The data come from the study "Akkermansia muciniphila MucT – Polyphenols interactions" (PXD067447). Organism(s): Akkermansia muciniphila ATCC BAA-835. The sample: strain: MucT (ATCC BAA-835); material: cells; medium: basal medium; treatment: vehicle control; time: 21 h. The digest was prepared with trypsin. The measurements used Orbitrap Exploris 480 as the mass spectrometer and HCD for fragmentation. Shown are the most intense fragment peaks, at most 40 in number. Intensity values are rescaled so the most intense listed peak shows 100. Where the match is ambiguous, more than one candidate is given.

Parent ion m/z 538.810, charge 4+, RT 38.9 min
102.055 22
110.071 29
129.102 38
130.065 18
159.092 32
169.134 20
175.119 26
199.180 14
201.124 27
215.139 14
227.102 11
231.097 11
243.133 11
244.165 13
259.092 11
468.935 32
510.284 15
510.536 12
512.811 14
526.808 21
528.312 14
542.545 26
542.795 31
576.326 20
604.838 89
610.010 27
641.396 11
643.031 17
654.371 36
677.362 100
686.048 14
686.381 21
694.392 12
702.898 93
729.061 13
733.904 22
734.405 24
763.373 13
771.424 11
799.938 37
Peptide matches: {"SDAFKALAKDLTLHIAAAAPK": "toss-up, 60%", "other": "toss-up, 40%"}
Peak annotations: 244.165 [y2 +PK]; 528.312 [y6]; 641.396 [y7 +I]; 129.102 [y1-H2O]; 110.071 [imm(H)]